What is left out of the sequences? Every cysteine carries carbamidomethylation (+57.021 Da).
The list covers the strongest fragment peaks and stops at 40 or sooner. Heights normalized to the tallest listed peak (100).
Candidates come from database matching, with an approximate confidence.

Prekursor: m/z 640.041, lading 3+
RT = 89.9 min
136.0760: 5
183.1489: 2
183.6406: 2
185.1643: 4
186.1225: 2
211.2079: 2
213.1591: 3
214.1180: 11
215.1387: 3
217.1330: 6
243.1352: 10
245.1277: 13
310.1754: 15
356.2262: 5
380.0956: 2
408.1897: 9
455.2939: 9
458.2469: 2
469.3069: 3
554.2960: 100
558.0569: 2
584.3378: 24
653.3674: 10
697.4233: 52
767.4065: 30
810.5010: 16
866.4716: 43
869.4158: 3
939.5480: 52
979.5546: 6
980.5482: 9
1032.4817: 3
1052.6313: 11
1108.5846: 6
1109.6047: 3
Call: NKIVEILEIVNVPFYK, 0.99
Modified residues: none
Matched intensity: 93%
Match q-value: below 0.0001
Source protein: Glycogen debranching enzyme (SMACR_01428, A0A8S8ZXT7)
Order not fixed by the main ion series: N1-I3, P13-F14, Y15-K16
Marked peaks: 136.0760 immonium Y; 185.1643 internal IV-28; 186.1225 internal VN-28; 213.1591 internal IV; 214.1180 internal VN; 215.1387 internal EI-28; 217.1330 internal PF-28; 243.1352 internal EI; 245.1277 internal PF; 310.1754 y2; 356.2262 b3; 408.1897 internal PFY; 455.2939 b4; 554.2960 y4; 584.3378 b5; 653.3674 y5; 697.4233 b6; 767.4065 y6; 810.5010 b7; 866.4716 y7; 939.5480 b8; 979.5546 y8; 1052.6313 b9; 1108.5846 y9

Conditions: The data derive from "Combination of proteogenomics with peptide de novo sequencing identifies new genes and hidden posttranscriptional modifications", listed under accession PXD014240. In terms of species, the sample is from Sordaria macrospora. Recorded for this sample: strain: R19027 (wild type); genotype: wild type; genome: PRJNA391581; material: mycelium; time: 7 days; medium: BMM liquid medium; method: trypsin digestion, pH 8. Protease: trypsin.